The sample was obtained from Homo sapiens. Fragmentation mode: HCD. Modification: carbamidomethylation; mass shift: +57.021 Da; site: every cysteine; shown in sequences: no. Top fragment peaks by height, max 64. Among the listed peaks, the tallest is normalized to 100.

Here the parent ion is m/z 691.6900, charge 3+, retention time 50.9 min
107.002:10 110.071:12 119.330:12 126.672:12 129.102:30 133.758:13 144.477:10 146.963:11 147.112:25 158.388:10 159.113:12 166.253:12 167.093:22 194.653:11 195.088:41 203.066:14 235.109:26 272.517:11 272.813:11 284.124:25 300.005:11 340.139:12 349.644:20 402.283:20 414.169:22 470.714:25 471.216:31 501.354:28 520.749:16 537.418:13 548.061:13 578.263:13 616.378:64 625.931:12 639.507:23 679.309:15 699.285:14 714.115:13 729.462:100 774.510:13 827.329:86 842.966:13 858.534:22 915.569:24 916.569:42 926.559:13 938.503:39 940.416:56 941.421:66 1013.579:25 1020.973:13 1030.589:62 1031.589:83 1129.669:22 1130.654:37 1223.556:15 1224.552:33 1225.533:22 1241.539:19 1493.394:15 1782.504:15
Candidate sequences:
1) [Carbamyl]-HYTEGAELVDSVLDVVRK, probability 0.90
Formula: C90H145N25O31 | Mass error: -2.7 ppm | Matched intensity: 30% | Bond coverage: 8 of 17 | Observed mass: 2072.048 Da | Order not fixed by the main ion series: H1-L8, S11-V12, V16-R17
Peaks accounted for: 147.112 = y1, 402.283 = y3, 501.354 = y4, 616.378 = y5, 729.462 = y6, 915.569 = y8, 1030.589 = y9, 1129.669 = y10, 129.102 = y1-H2O, 1013.579 = y9-NH3, 938.503 = y17-NH3 2+, 110.071 = imm. H